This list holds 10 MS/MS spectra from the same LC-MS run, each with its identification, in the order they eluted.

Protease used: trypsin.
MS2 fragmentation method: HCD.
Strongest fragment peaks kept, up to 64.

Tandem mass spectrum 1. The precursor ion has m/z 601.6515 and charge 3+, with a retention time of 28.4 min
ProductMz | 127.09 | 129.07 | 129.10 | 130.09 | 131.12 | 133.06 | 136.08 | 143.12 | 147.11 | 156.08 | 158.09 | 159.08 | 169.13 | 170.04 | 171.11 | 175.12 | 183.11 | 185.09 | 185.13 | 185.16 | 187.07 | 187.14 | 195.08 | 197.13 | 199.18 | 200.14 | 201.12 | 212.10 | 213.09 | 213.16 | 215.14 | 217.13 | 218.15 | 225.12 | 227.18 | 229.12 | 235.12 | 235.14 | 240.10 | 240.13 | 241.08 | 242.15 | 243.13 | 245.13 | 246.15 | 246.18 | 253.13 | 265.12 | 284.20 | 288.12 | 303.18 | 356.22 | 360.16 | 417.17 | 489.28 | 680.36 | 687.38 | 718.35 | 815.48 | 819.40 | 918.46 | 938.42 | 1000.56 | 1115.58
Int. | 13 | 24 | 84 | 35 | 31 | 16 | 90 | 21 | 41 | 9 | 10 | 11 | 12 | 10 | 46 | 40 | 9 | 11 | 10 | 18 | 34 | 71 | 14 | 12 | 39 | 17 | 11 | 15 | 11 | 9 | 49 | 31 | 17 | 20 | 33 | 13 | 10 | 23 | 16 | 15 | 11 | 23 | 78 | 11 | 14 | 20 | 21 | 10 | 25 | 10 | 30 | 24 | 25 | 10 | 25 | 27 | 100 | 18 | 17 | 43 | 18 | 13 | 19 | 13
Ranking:
1. IQTTPFDGQKPGTSGLR [0.90]
Modified residues: none
Fragment ions: y7 at 687.38 | y1 at 175.12 | y13(2+) at 680.36 | b2 at 242.15 | b2-NH3 at 225.12 | y10 at 1000.56 | y8 at 815.48 | y11 at 1115.58 | y1-NH3 at 158.09

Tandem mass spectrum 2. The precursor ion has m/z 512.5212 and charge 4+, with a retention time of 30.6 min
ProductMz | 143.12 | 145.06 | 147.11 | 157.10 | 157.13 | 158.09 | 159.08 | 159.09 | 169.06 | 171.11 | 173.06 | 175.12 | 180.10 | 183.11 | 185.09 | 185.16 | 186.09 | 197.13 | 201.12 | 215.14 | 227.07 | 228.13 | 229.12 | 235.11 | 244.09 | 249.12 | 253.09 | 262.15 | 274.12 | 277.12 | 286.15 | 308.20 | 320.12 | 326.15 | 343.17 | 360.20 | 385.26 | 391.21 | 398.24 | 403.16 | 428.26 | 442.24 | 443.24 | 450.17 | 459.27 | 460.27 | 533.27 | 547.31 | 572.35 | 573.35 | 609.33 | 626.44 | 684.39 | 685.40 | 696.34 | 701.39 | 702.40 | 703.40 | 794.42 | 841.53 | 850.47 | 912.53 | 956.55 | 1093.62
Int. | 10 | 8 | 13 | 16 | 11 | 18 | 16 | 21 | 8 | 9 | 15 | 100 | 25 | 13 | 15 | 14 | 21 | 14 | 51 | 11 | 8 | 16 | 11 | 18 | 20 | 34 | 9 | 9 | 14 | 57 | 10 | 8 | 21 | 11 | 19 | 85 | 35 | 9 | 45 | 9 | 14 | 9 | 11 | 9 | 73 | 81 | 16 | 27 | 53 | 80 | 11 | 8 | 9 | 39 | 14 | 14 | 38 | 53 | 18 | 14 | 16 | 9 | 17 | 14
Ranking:
1. SAIM[+15.9949]TTAYVHDNTIKPLR [0.90]
Modified residues: oxidation on M4
Fragment ions: y1 at 175.12 | y10(3+) at 398.24 | y3 at 385.26 | y9(2+) at 547.31 | y1-NH3 at 158.09 | y8 at 956.55 | b2 at 159.08 | y9 at 1093.62 | y7 at 841.53 | y5 at 626.44

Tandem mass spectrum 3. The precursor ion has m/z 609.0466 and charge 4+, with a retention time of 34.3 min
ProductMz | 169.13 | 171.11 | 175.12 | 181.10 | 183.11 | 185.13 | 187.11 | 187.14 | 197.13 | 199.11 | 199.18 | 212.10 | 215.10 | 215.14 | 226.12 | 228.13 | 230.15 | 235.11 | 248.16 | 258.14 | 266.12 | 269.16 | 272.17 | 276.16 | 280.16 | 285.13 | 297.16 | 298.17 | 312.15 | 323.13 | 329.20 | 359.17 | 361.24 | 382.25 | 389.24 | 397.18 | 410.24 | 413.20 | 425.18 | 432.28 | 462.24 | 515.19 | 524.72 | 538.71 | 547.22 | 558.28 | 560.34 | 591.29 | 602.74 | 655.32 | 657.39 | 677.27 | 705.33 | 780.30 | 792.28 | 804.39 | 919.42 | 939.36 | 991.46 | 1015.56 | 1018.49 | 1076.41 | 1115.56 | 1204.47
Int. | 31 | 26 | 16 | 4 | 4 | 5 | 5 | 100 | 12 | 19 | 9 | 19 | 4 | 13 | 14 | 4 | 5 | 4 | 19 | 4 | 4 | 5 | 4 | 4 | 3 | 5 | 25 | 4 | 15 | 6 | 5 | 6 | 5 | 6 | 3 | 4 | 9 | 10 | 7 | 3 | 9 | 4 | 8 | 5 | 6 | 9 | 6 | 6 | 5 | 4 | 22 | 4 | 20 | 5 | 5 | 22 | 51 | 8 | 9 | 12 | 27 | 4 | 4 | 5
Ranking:
1. TLDTAHHDDFHQPNFPGAAITK [0.90]
Modified residues: none
Fragment ions: a2 at 187.14 | internal-PGAA at 297.16 | y7 at 657.39 | y2 at 248.16 | b3-H2O at 312.15 | internal-PGA at 226.12 | b2 at 215.14 | b2-H2O at 197.13 | y10 at 1015.56 | b4-H2O at 413.20 | internal-PGAAI at 410.24 | internal-DTAH at 425.18 | internal-PNF at 359.17 | y6 at 560.34 | y2-H2O at 230.15 | y7(2+) at 329.20 | y3 at 361.24 | internal-HDDF at 515.19 | y4 at 432.28
Probably co-isolated: TPVDVNEWTR/2 at m/z 608.80, with y1 at 175.12 | b2 at 199.11 | b3 at 298.17 | y3 at 462.24 | y4 at 591.29 | y5 at 705.33 | y6 at 804.39 | y7 at 919.42 | y8 at 1018.49

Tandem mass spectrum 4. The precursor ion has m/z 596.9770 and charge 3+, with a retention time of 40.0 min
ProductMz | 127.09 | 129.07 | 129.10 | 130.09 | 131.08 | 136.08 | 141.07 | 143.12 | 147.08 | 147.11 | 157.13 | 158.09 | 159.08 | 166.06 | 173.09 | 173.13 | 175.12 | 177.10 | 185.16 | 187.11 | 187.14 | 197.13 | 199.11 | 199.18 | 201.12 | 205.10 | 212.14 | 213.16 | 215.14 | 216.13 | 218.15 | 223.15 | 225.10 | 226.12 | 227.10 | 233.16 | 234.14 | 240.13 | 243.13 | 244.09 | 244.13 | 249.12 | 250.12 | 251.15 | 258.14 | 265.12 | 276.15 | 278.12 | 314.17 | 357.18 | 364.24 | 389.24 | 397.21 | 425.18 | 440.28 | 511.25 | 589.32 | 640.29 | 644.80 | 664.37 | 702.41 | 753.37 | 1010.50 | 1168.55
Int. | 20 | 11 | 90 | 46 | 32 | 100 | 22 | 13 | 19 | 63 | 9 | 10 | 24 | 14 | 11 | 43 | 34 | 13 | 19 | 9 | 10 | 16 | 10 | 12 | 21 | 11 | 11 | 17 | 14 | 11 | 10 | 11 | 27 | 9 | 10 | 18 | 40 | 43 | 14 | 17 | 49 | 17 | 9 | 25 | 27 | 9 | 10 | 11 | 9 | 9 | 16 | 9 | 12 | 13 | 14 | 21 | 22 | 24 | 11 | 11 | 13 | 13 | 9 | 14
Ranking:
1. GTVLIHSAEQLENYSK [0.99]
Modified residues: none
Fragment ions: immonium Y at 136.08 | y1-H2O at 129.10 | y1 at 147.11 | y1-NH3 at 130.09 | b3-H2O at 240.13 | y2 at 234.14 | a2 at 131.08 | b3 at 258.14 | y5 at 640.29 | b2 at 159.08 | b2-H2O at 141.07 | y4 at 511.25 | internal-LIH at 364.24 | y10 at 1168.55 | y6 at 753.37 | internal-HSAE at 425.18 | y3 at 397.21 | y2-H2O at 216.13 | y3(2+) at 199.11 | internal-LEN at 357.18

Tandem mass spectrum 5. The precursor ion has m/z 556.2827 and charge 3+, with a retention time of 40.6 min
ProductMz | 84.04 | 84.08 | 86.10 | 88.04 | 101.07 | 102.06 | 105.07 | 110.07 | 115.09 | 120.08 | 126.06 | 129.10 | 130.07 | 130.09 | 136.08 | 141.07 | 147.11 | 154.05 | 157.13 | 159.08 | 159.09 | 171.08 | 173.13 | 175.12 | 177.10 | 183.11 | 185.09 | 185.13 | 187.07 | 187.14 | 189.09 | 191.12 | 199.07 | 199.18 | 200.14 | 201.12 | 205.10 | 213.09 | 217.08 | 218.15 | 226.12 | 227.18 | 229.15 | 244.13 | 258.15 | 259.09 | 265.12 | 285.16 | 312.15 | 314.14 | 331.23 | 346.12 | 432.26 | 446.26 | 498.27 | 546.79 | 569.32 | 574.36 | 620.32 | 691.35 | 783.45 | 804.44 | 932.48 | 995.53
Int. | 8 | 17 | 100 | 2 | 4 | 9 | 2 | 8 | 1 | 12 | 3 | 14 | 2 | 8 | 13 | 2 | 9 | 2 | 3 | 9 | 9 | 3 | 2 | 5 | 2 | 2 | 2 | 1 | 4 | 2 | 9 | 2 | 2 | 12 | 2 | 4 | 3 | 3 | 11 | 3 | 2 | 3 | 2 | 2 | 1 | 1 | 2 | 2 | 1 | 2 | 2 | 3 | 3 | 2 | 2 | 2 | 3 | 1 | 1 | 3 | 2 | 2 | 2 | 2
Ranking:
1. ILSEEYGWDKDLAK [0.99]
Modified residues: none
Fragment ions: immonium L/I at 86.10 | immonium K-NH3 at 84.08 | y1-H2O at 129.10 | immonium Y at 136.08 | a2 at 199.18 | internal-SE at 217.08 | internal-SE-CO at 189.09 | immonium E at 102.06 | y1 at 147.11 | immonium W at 159.09 | immonium E-H2O at 84.04 | y1-NH3 at 130.09 | y2-NH3 at 201.12 | internal-SEE at 346.12 | y2 at 218.15 | b2 at 227.18 | internal-LA-CO at 157.13 | internal-DK at 244.13 | y3 at 331.23 | y8 at 932.48 | y4 at 446.26 | immonium D at 88.04 | internal-SE-H2O at 199.07 | y2-H2O at 200.14 | y5 at 574.36 | internal-EE at 259.09 | internal-LA at 185.13
Probably co-isolated: GGGPTHLAILSQPPDTIHGSLR/4 at m/z 556.80, with y1 at 175.12 | y4 at 432.26 | y5 at 569.32 | b7 at 620.32 | b8 at 691.35 | y7 at 783.45 | b9 at 804.44 | y9 at 995.53

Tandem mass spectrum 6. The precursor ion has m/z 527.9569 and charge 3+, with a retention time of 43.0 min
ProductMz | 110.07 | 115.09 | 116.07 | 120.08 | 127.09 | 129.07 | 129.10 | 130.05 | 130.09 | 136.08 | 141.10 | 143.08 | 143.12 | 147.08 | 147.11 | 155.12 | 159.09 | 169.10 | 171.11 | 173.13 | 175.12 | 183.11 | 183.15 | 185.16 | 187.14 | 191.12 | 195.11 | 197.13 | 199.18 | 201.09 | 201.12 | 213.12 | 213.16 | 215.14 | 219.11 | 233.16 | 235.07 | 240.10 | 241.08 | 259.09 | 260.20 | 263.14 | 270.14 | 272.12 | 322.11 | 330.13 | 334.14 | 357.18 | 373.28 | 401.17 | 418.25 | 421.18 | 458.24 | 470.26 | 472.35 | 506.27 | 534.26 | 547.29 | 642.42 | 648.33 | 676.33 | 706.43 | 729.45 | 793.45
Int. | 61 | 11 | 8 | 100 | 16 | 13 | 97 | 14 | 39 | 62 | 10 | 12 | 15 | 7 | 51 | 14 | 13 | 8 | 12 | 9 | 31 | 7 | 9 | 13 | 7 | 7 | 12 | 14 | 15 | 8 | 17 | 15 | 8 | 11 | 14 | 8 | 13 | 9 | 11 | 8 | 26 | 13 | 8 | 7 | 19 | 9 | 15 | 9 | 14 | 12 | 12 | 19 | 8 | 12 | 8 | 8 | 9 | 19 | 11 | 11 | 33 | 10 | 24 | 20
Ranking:
1. KFAAEEISSM[+15.9949]VLIK [0.99]
Modified residues: oxidation on M10
Fragment ions: immonium F at 120.08 | y1-H2O at 129.10 | y1 at 147.11 | y1-NH3 at 130.09 | b6 at 676.33 | y2 at 260.20 | y7-CH4SO at 729.45 | y7 at 793.45 | internal-SSM[+15.9949] at 322.11 | b5 at 547.29 | internal-SSM[+15.9949]V at 421.18 | internal-SM[+15.9949]V at 334.14 | y3 at 373.28 | b4 at 418.25 | internal-AAEE at 401.17 | a6 at 648.33 | y6-CH4SO at 642.42 | y6 at 706.43 | internal-AEE at 330.13 | y4 at 472.35 | y3(2+) at 187.14 | internal-AAE at 272.12

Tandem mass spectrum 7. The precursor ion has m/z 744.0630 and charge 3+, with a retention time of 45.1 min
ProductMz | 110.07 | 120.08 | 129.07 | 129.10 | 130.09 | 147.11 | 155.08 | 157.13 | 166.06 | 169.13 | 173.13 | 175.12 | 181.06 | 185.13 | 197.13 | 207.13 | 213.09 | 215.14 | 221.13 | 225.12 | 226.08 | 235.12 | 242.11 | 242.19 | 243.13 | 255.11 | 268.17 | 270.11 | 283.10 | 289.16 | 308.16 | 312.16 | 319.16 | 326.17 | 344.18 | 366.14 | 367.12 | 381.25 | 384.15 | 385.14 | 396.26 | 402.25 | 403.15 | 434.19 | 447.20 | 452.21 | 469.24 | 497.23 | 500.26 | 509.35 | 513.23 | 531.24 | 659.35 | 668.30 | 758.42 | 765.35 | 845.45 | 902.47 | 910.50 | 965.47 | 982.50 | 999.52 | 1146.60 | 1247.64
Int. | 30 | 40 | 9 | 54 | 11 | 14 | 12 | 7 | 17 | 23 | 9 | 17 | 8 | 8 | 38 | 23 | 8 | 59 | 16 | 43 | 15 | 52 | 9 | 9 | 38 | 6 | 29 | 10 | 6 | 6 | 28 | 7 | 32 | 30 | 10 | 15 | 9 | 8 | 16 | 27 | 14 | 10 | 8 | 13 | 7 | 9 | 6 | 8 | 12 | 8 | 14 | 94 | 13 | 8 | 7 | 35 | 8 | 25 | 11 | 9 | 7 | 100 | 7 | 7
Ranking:
1. ENGTLKPVAIELSLPHPDGDK [0.90]
Modified residues: none
Fragment ions: y5 at 531.24 | y1-H2O at 129.10 | y7 at 765.35 | y3 at 319.16 | immonium H at 110.07 | internal-PVA at 268.17 | b4-NH3 at 385.14 | b4-H2O at 384.15 | b2-H2O at 226.08 | y1 at 147.11 | internal-KPVA at 396.26 | y5-H2O at 513.23 | y4 at 434.19 | b9 at 910.50 | y1-NH3 at 130.09 | internal-PDG at 270.11 | y9 at 965.47 | y6 at 668.30 | b5-H2O at 497.23 | internal-PVAI at 381.25 | internal-PHPD at 447.20 | b3-H2O at 283.10

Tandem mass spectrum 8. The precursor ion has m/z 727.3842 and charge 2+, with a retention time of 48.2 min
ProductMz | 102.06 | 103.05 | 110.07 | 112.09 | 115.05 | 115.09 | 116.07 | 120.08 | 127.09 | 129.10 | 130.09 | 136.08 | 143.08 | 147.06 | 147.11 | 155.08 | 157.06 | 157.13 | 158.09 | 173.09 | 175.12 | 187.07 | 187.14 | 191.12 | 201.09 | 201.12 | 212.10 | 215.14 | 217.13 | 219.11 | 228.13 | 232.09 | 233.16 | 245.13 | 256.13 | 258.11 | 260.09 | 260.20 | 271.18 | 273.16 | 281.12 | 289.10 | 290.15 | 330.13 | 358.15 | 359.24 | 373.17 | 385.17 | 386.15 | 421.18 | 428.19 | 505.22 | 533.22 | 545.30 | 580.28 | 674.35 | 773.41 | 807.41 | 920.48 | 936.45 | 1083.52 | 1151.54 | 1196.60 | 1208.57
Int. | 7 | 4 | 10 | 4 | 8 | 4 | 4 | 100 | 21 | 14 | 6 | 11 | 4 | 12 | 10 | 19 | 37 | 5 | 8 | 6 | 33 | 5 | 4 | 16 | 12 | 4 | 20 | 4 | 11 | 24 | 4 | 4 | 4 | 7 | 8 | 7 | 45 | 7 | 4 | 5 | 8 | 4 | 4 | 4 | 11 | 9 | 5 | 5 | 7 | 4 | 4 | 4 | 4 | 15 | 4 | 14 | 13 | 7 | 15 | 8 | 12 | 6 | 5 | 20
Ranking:
1. FAAEEISSM[+15.9949]VLIK [0.90]
Modified residues: oxidation on M9
Fragment ions: immonium F at 120.08 | b2 at 219.11 | a2 at 191.12 | y1-H2O at 129.10 | y1 at 147.11 | y2 at 260.20 | immonium E at 102.06 | y1-NH3 at 130.09 | b3 at 290.15 | internal-AEE at 330.13 | internal-SSM[+15.9949]V at 421.18

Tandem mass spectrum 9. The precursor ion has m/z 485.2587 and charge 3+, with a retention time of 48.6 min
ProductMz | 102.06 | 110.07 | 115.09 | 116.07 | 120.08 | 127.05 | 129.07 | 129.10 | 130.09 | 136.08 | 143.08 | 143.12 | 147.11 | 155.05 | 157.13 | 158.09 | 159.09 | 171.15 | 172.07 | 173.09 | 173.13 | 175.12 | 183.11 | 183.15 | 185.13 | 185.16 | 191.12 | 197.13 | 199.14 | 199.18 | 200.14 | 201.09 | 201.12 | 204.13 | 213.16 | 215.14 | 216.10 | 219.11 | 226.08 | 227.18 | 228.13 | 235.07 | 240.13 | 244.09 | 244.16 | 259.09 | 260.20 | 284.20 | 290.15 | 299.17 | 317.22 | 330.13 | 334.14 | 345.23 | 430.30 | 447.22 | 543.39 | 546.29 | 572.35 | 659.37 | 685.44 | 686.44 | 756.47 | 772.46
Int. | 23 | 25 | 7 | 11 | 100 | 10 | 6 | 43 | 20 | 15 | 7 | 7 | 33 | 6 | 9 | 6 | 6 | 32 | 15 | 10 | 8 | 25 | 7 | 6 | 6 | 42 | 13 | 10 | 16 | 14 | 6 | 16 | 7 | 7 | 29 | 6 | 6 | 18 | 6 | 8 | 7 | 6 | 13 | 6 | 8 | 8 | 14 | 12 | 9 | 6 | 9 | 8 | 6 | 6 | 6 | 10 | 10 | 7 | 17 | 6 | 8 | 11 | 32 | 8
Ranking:
1. FAAEEISSM[+15.9949]VLIK [0.90]
Modified residues: oxidation on M9
Fragment ions: immonium F at 120.08 | y1-H2O at 129.10 | y1 at 147.11 | immonium E at 102.06 | y1-NH3 at 130.09 | b2 at 219.11 | y2 at 260.20 | a2 at 191.12 | b3 at 290.15 | internal-AEE at 330.13 | internal-SM[+15.9949]V at 334.14

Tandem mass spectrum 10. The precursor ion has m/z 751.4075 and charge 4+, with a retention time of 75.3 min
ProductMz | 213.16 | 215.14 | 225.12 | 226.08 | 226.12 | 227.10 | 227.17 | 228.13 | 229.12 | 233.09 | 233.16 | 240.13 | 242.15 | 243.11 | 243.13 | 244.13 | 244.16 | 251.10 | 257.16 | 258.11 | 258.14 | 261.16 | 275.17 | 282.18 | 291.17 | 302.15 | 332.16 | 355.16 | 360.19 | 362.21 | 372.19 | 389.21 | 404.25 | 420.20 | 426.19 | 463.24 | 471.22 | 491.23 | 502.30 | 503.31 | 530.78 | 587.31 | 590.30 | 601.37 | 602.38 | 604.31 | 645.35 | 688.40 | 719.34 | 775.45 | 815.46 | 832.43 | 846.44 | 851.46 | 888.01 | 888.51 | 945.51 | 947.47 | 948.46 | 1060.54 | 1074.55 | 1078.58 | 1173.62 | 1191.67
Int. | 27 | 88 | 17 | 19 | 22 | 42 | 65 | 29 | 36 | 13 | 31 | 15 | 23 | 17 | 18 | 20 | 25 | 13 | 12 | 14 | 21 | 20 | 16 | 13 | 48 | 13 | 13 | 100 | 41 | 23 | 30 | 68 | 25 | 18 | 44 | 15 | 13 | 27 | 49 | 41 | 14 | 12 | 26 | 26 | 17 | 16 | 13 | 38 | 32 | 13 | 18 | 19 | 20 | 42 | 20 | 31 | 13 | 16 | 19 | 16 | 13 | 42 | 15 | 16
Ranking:
1. LLEPVYMVEIQAPEQALGGIYSVLNQK [0.90]
Modified residues: none
Fragment ions: internal-PEQ at 355.16 | y3 at 389.21 | b2 at 227.17 | y4 at 502.30 | internal-QAPE at 426.19 | y7 at 851.46 | y10 at 1078.58 | internal-PVY at 360.19 | y6 at 688.40 | internal-PVYMVE at 719.34 | y3-NH3 at 372.19 | internal-LGG at 228.13 | internal-PVYM at 491.23 | internal-PVYMV at 590.30 | y5 at 601.37 | internal-ALG at 242.15 | y2-NH3 at 258.14 | b7 at 846.44 | y11 at 1191.67 | y2 at 275.17 | b8 at 945.51 | b9 at 1074.55 | y2-H2O at 257.16